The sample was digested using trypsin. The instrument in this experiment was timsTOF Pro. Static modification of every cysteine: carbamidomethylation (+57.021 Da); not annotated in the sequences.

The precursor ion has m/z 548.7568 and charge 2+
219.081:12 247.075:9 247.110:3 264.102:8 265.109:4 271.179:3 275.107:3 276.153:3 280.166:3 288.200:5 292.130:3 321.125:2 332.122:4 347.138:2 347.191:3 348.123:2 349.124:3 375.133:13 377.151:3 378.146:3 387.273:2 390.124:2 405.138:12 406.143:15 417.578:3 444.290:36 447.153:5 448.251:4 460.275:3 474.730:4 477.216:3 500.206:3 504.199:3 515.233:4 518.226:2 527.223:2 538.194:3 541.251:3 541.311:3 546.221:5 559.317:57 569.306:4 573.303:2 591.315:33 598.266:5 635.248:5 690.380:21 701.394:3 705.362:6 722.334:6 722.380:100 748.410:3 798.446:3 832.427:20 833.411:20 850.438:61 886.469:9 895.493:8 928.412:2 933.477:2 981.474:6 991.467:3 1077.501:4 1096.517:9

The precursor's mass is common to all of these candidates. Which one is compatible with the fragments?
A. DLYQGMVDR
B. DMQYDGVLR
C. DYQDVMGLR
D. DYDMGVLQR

B - DMQYDGVLR. Totals of matched b and y ions: 1 for A, 11 for B, 2 for C and 1 for D.

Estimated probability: 99%
Peak identities: 219.081 is a2 | 247.075 is b2 | 271.179 is y2-NH3 | 280.166 is y5^2 | 288.200 is y2 | 292.130 is int. QY | 347.138 is a3 | 375.133 is b3 | 387.273 is y3 | 444.290 is y4 | 538.194 is b4 | 541.311 is y5-H2O | 559.317 is y5 | 705.362 is y6-NH3 | 722.380 is y6 | 832.427 is y7-H2O | 833.411 is y7-NH3 | 850.438 is y7 | 981.474 is y8